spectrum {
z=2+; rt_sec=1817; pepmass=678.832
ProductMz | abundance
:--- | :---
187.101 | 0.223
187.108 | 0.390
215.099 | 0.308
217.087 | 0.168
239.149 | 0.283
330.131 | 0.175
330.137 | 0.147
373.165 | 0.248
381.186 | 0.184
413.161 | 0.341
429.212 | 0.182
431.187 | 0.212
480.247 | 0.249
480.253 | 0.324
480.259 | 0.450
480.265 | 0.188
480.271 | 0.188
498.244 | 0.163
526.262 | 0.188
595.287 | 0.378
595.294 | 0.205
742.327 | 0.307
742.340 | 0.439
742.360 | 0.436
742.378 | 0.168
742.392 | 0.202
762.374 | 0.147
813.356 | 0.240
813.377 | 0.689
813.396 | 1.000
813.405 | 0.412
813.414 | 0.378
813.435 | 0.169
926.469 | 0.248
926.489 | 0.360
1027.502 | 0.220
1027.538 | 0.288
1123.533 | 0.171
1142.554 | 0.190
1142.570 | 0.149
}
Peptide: DVDTLAFDGRTF, probability 99%
Modifications: none
Chemical formula: C60H89N15O21
Bond coverage: 7 of 11
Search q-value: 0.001
Taxon: Homo sapiens
Assignments: 480.259 (y4), 595.287 (y5), 742.360 (y6), 813.396 (y7), 926.469 (y8), 1027.538 (y9), 1142.554 (y10), 215.099 (b2), 330.131 (b3), 431.187 (b4), 762.374 (b7), 413.161 (b4-H2O), 526.262 (b5-H2O), 187.108 (a2), 217.087 (int. DT)

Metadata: The sample was taken from Homo sapiens. Sample details: run type: fraction series; strain: IHW09075; material: HLA-homozygous B lymphoblastoid cells; medium: RPMI with 15% fetal bovine serum and sodium pyruvate; extract: HLA-DQ-bound peptides (SPVL3 antibody affinity eluate); fraction: RP-HPLC fraction 23. Was there a digestion step? No, the peptides were measured without protease treatment. Spectrometer: TripleTOF 5600.